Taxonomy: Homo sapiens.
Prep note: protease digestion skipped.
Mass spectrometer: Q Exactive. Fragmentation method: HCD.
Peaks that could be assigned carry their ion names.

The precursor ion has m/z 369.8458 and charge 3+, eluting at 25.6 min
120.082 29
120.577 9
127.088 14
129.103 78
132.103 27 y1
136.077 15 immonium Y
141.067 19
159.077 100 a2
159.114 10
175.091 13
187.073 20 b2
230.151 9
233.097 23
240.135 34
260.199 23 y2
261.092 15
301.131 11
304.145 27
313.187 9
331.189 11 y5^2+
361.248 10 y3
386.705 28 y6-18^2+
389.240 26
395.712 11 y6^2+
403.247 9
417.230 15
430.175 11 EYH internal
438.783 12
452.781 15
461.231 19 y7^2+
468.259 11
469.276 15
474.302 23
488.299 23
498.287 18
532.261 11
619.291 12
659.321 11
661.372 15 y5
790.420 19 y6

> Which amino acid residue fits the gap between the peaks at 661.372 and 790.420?
Gap of 129.048 observed, consistent with residue mass 129.043 for glutamate (E).

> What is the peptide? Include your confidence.
DAMEYHTKI 99%

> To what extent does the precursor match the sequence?
The mass error is +8.0 ppm, as the calculated m/z is 369.8428.

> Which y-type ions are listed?
y1, y2, y3, y5, y6 and y7.